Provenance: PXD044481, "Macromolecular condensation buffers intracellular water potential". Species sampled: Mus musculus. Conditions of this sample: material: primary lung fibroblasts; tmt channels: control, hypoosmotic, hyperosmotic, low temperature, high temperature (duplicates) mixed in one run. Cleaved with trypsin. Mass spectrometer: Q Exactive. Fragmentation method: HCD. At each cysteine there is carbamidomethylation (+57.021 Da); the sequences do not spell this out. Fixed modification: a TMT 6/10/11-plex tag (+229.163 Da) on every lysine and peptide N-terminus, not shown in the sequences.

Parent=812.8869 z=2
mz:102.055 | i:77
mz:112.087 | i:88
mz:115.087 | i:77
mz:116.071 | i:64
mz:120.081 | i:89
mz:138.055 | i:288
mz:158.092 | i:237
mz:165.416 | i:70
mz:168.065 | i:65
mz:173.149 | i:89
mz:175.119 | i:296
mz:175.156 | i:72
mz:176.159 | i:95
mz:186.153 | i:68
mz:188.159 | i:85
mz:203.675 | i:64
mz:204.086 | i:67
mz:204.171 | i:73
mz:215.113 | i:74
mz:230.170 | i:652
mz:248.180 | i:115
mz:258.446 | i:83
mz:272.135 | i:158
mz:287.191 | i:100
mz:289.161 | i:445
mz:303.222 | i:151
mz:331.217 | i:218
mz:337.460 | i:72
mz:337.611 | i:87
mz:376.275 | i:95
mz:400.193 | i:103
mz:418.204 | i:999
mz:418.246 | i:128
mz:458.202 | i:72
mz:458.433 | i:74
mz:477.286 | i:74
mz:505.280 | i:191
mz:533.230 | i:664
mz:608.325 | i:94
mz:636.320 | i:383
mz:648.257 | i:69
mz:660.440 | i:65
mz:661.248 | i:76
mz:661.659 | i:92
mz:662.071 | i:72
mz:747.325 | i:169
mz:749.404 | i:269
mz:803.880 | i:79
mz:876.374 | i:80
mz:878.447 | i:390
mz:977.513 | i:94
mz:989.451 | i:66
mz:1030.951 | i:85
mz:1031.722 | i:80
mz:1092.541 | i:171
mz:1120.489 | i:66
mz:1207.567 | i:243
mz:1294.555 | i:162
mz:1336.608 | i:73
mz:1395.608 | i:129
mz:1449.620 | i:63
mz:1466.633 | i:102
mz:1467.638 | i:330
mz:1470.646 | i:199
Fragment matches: {"175.119": "y1", "289.161": "y3", "418.204": "y4", "533.230": "y5", "648.257": "y6", "747.325": "y7", "876.374": "y8", "989.451": "y9", "1120.489": "y10", "1294.555": "y12", "331.217": "b1", "418.246": "b2", "505.280": "b3", "636.320": "b4", "749.404": "b5", "878.447": "b6", "977.513": "b7", "1092.541": "b8", "1207.567": "b9", "1336.608": "b10", "158.092": "y1-NH3", "215.113": "y2-NH3", "272.135": "y3-NH3", "400.193": "y4-H2O", "303.222": "a1", "477.286": "a3", "608.325": "a4", "803.880": "p-H2O^2+", "102.055": "immonium E", "112.087": "immonium R-NH3", "230.170": "cleaved tag"}
Ranking: {"TSSMLEVDDEGGR": 0.99}
Matched intensity: 68%
Protein: Inositol 1,4,5-trisphosphate-gated calcium channel ITPR3 (Itpr3, P70227)
Location: 1041-1053
Precursor neutral mass: 1623.759 Da
Residues whose order the peaks leave open: none